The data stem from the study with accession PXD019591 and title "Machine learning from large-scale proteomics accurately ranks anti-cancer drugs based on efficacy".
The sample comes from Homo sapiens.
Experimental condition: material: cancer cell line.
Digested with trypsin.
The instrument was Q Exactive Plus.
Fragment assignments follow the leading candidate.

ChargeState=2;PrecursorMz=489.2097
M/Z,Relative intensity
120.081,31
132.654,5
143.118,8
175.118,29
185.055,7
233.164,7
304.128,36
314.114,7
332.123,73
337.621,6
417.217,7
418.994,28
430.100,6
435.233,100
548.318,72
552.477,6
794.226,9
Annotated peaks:
  175.118 y1 +R
  435.233 y3 +PY
  548.318 y4 +I
  430.100 b3 +S(ph)DF
  185.055 b2-H3PO4
  332.123 b3-H3PO4
  120.081 imm(F)
Putative peptide: S(ph)DFIPYR - 95%
PTMs: phosphorylation on S1; Molecular formula: C42H61N10O15P; Matched intensity: 73%; Backbone bonds with an ion: 3 of 6; Protein: Kinesin-like protein KIF1C (KIF1C, O43896); Order not shown by the fragments: S1-F3, P5-Y6